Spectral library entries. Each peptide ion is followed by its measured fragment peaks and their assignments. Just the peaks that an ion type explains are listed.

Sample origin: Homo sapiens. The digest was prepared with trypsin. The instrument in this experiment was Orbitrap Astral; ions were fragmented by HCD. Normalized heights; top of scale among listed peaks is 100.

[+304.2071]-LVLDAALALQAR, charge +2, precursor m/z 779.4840
813.4921, 100 y8 / 418.2983, 62 b1 / 517.3665, 47 b2 / 887.5487, 34 b6 / 390.3033, 33 a1 / 175.1181, 28 y1 /
305.2124, 25 intact tag / 1041.6049, 24 y10 / 745.4792, 22 b4 / 1140.6831, 22 y11 / 928.5275, 19 y9 / 1071.6810, 14 b8 /
158.0914, 12 y1-17 / 374.2154, 11 y3 / 357.1889, 10 y3-17 / 489.3698, 10 a2 / 256.1661, 9 int. AAL
Certainty: secure

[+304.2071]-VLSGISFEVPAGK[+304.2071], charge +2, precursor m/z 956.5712
676.4310, 100 y4 / 305.2144, 41 intact tag / 376.2902, 38 a1 / 404.2827, 32 b1 / 517.3654, 30 b2 / 775.4980, 27 y5 /
1137.6448, 26 b8 / 661.4230, 22 b4 / 774.5035, 21 b5 / 508.3403, 19 y2 / 746.5084, 15 a5 / 1236.7135, 15 b9 /
120.0806, 14 imm F / 451.3215, 10 y1 / 643.4062, 8 b4-18 / 604.3952, 8 b3 / 258.1424, 7 int. LSG / 861.5310, 7 b6
Certainty: secure

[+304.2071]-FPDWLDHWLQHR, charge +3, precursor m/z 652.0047
110.0707, 100 imm H / 739.3995, 75 y5 / 159.0913, 70 imm W / 452.2822, 67 b1 / 664.3620, 63 b3 / 175.1181, 56 y1 /
876.4629, 51 y6 / 553.3184, 49 y4 / 991.4803, 38 y7 / 440.2338, 32 y3 / 213.0859, 19 int. PD / 424.2856, 17 a1 /
312.1768, 17 y2 / 120.0800, 17 imm F / 1078.5670, 15 b6 / 324.1440, 15 int. HW / 850.4443, 13 b4 / 253.0921, 11 int. DH /
296.1499, 10 int. HW-28 / 1104.5708, 10 y8 / 1290.6382, 10 y9 / 552.2556, 10 int. WLDH / 751.8649, 10 y11^2 / 1502.7181, 9 y11 /
822.4500, 9 a4 / 305.2141, 9 intact tag
Certainty: secure